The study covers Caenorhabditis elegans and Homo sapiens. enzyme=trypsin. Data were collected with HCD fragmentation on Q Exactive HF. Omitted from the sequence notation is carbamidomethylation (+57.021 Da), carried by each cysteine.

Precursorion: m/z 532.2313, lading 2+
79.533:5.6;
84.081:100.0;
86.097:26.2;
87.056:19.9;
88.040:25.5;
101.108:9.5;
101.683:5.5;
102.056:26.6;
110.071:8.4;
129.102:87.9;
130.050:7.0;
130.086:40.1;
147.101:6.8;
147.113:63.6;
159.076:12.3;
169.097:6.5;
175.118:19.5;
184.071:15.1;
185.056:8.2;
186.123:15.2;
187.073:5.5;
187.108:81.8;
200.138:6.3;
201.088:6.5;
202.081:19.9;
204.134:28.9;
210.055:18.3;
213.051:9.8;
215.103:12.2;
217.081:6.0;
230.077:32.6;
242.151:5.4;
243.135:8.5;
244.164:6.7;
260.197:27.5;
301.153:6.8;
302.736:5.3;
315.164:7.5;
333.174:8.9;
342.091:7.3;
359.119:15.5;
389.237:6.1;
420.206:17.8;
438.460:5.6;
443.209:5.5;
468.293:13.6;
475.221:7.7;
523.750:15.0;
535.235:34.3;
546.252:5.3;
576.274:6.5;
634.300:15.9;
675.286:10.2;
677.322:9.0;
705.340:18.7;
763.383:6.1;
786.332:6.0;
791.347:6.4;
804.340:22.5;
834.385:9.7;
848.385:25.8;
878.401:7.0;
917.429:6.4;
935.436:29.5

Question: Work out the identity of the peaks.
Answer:
ion	m/z
y1	147.113
y2	204.134
y3	333.174
y4	420.206
y5	535.235
y6	634.300
y7	705.340
y8	834.385
b2	230.077
b3	359.119
y1-H2O	129.102
y1-NH3	130.086
y2-NH3	187.108
y3-H2O	315.164
b2-NH3	213.051
b3-NH3	342.091
a1	87.056
a2	202.081
imm. K-NH3	84.081
imm. D	88.040
imm. K	101.108
imm. E	102.056

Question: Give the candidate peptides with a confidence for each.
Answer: NDEAVDSEGK
Certainty: high, 99%
Another precursor seems to contribute: KGDSSAEELK (2+, m/z 532.27): b2 186.123, y2 260.197, b3 301.153, y3 389.237, b6 546.252, y7 763.383, b8 804.340, y9 935.436